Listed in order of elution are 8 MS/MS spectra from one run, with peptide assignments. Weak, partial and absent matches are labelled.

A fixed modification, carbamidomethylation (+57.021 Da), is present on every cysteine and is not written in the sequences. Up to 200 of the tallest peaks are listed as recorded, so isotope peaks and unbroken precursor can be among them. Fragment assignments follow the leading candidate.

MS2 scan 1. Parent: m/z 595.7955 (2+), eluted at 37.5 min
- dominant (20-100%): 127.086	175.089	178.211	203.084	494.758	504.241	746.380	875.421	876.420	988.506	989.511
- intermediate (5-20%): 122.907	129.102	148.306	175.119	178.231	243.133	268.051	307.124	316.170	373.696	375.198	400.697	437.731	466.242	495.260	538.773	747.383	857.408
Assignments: y1+ at 175.119 | y3+ at 375.198 | y4+ at 504.241 | y5+ at 746.380 | y5++ at 373.696 | y6+ at 875.421 | y7+ at 988.506 | y7++ at 494.758 | b2+ at 203.084 | b3+ at 316.170 | y6-H2O+ at 857.408 | a2+ at 175.089 | internal-LE at 243.133 | y7++ isotope at 495.260 | y5+ isotope at 747.383 | y6+ isotope at 876.420 | y7+ isotope at 989.511
Proposed peptide: AMLEK[GG]EAER
Match confidence: 99%
Precursor error: +0.3 ppm | Share of listed intensity explained: 77% | Residues the ladder does not order: A1-M2, A7-E8

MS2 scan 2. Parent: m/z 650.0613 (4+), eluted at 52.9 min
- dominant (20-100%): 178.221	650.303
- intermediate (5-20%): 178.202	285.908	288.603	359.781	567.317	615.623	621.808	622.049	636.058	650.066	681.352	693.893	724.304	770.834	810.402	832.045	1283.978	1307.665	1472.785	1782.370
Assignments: y5+ at 567.317 | y6+ at 681.352 | y7+ at 810.402 | precursor++++ at 650.066
Proposed peptide: SDEDKDKEGEALEVK[GG]ENSGYLK
Match confidence: 35%
Other contenders: SDEDK[GG]DKEGEALEVKENSGYLK 15%; SDEDKDK[GG]EGEALEVKENSGYLK 10%
The fragments leave the site open.

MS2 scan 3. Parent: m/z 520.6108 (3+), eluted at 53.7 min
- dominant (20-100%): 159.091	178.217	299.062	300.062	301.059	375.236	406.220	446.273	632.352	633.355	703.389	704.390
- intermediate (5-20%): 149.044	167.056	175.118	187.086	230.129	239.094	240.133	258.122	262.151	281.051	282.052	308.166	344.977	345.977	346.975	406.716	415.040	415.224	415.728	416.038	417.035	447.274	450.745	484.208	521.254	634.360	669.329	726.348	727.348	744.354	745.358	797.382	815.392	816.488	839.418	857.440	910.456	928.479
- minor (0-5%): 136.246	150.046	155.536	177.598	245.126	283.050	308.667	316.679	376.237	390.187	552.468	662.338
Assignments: y1+ at 175.118 | y2+ at 262.151 | y3+ at 375.236 | y4+ at 446.273 | y5+ at 632.352 | y5++ at 316.679 | y6+ at 703.389 | b5+ at 744.354 | b6+ at 857.440 | b7+ at 928.479 | y2-NH3+ at 245.126 | y5-NH3++ at 308.166 | b2-H2O+ at 240.133 | b4-H2O+ at 484.208 | b5-H2O+ at 726.348 | b6-H2O+ at 839.418 | b7-H2O+ at 910.456 | internal-AW-CO at 230.129 | internal-AW at 258.122 | immonium W at 159.091 | y5-NH3++ isotope at 308.667 | y3+ isotope at 376.237 | y4+ isotope at 447.274 | y5+ isotope at 633.355 | y5+ 2nd isotope at 634.360 | y6+ isotope at 704.390 | b5-H2O+ isotope at 727.348 | b5+ isotope at 745.358
Proposed peptide: EKDEK[GG]IAWALSR
Match confidence: 98%
Precursor error: +0.1 ppm | Share of listed intensity explained: 57% | Residues the ladder does not order: E1-K5

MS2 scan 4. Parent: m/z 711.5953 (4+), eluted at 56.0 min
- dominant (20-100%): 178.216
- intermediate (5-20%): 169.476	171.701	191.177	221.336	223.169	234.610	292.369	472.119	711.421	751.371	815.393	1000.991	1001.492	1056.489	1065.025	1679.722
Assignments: y12++ at 751.371 | y13++ at 815.393 | y15++ at 1000.991 | y16++ at 1065.025 | y16-NH3++ at 1056.489 | y15++ isotope at 1001.492
Proposed peptide: VQENMIQEK[GG]QNLGQEREEEEIR
Match confidence: 60%

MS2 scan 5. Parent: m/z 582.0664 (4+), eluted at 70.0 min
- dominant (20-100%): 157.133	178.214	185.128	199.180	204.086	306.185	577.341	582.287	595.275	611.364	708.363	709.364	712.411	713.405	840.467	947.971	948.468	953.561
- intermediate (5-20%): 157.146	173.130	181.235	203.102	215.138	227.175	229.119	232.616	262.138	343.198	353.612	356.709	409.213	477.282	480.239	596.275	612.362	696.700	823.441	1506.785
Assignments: y6+ at 611.364 | y6++ at 306.185 | y7+ at 712.411 | y7++ at 356.709 | y8+ at 840.467 | y9+ at 953.561 | y9++ at 477.282 | y11++ at 577.341 | b2+ at 185.128 | y8-NH3+ at 823.441 | a2+ at 157.133 | internal-LL-CO at 199.180 | internal-LL at 227.175 | internal-DL at 229.119 | internal-LQT at 343.198 | y6+ isotope at 612.362
Proposed peptide: ALETSK[GG]ADLESLLQTPGGKPR
Match confidence: 90%
Precursor error: +1.2 ppm | Share of listed intensity explained: 50% | Residues the ladder does not order: A1-L2, E3-E10, S11-L12, P16-R21

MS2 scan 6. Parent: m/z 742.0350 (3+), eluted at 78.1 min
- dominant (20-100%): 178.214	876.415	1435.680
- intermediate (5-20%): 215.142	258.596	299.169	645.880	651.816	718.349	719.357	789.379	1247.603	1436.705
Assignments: y5+ at 718.349 | y6+ at 789.379 | y7+ at 876.415 | y12+ at 1435.680 | a2+ at 215.142 | internal-NLA at 299.169 | y5+ isotope at 719.357
Proposed peptide: EIFTNLAPFSEVSADGEK[GG]R
Match confidence: 60%

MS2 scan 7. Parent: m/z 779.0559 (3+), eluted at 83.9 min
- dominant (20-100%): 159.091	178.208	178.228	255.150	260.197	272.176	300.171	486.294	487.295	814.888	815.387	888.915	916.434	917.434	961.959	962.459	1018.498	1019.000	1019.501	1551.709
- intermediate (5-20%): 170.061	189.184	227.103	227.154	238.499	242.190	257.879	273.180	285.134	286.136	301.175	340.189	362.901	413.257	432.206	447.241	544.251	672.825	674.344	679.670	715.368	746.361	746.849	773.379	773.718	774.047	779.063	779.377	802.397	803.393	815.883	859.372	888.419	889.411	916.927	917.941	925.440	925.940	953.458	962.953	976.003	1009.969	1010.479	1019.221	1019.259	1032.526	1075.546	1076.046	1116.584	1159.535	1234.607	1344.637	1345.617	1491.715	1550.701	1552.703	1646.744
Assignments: y2+ at 260.197 | y4+ at 486.294 | y6+ at 715.368 | y7+ at 802.397 | y8+ at 916.434 | y10+ at 1159.535 | y12+ at 1344.637 | y12++ at 672.825 | y13+ at 1491.715 | y13++ at 746.361 | y14++ at 814.888 | y15++ at 888.419 | y16++ at 961.959 | y17++ at 1018.498 | b2+ at 300.171 | b3+ at 413.257 | b15++ at 925.440 | a2+ at 272.176 | precursor-NH3+++ at 773.379 | precursor+++ at 779.063 | internal-PE at 227.103 | internal-FH at 285.134 | internal-PEL at 340.189 | internal-FFH at 432.206 | immonium W at 159.091 | a2+ isotope at 273.180 | b2+ isotope at 301.175 | y4+ isotope at 487.295 | precursor-NH3+++ isotope at 773.718 | precursor-NH3+++ 2nd isotope at 774.047 | y14++ isotope at 815.387 | y14++ 2nd isotope at 815.883 | y15++ isotope at 888.915 | y15++ 2nd isotope at 889.411 | b15++ isotope at 925.940 | y16++ isotope at 962.459 | y16++ 2nd isotope at 962.953 | y17++ isotope at 1019.000 | y17++ 2nd isotope at 1019.501
Proposed peptide: WLLFFHFGKNENSNDPELK
Match confidence: 99%
Precursor error: +1.1 ppm | Share of listed intensity explained: 66% | Residues the ladder does not order: W1-L2, G8-K9, N10-E11, N14-D15, P16-E17, L18-K19

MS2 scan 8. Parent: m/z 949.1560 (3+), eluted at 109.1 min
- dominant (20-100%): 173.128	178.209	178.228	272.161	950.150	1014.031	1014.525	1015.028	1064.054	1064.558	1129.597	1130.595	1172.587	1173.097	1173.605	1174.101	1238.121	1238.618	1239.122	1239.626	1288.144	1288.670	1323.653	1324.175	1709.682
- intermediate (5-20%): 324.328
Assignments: y18++ at 1014.031 | y21++ at 1172.587 | y22++ at 1238.121 | b3+ at 272.161 | a2+ at 173.128 | y18++ isotope at 1014.525 | y18++ 2nd isotope at 1015.028 | y21++ isotope at 1173.097 | y21++ 2nd isotope at 1173.605 | y21++ 3rd isotope at 1174.101 | y22++ isotope at 1238.618 | y22++ 2nd isotope at 1239.122 | y22++ 3rd isotope at 1239.626
Proposed peptide: SLAVMSMVGYILGLGDRHPSNLMLDR
Match confidence: 60%

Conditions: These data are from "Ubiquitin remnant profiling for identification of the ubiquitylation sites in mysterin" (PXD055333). Organism: Homo sapiens. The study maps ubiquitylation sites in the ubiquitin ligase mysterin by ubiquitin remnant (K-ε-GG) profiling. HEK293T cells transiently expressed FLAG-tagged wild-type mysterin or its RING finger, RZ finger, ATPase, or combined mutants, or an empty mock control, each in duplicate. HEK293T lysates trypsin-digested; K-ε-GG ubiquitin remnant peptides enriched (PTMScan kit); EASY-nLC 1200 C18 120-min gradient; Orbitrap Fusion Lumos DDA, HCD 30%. Experimental condition: strain: HEK293T; material: cells; genotype: mysterin RING finger and RZ finger mutant (H4014N/H4509A) overexpression; extract: K-ε-GG ubiquitin remnant peptide enrichment. Digestion enzyme: trypsin. Which instrument and fragmentation? Orbitrap Fusion Lumos and HCD.